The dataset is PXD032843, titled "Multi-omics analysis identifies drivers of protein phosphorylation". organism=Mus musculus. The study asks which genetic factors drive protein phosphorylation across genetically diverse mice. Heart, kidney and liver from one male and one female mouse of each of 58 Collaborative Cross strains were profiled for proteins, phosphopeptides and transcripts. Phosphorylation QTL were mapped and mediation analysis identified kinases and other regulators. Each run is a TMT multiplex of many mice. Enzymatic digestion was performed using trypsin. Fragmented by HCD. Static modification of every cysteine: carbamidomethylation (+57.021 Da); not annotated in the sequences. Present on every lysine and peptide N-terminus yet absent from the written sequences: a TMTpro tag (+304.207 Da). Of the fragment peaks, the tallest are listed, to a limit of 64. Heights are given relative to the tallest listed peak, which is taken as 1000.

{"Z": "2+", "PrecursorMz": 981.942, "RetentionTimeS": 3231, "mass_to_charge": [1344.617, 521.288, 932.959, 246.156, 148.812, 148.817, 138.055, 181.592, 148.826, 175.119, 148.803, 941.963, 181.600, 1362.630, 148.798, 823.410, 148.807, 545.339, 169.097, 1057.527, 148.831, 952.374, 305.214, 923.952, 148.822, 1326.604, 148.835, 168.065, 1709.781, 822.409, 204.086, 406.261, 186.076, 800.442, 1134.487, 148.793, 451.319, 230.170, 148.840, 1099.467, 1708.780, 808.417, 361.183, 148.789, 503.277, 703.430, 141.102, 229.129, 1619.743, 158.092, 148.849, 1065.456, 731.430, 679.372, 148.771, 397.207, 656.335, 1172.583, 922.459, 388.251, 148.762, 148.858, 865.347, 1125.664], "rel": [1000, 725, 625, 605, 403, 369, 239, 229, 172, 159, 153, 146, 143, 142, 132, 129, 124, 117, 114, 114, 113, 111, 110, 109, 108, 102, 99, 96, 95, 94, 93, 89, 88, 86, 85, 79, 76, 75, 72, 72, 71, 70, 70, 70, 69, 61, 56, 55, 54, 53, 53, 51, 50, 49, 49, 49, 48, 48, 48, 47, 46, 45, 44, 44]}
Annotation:
175.119 → y1 +R
246.156 → y2 +A
361.183 → y3 +D
865.347 → y7
952.374 → y8 +S
1065.456 → y9 +L
406.261 → b1 +T
521.288 → b2 +D
731.430 → b4 +PI
158.092 → y1-NH3
229.129 → y2-NH3
1134.487 → y10-H3PO4
1344.617 → y12-H3PO4
503.277 → b2-H2O
800.442 → b5-H3PO4
1619.743 → b12-H3PO4
703.430 → a4
932.959 → precursor-H3PO4(2+)
305.214 → whole tag
Sequence: TDPIS(+79.97)LSNCTEDAR
Estimated confidence: 99%
Other possibilities: -
Monoisotopic mass: 1961.8726 Da
Bonds covered: 9 of 13
Protein match: Optineurin (Optn, Q8K3K8)
Species: Mus musculus
Observed mass: 1961.869 Da
Stretches of unproven order: P3-I4, N8-E11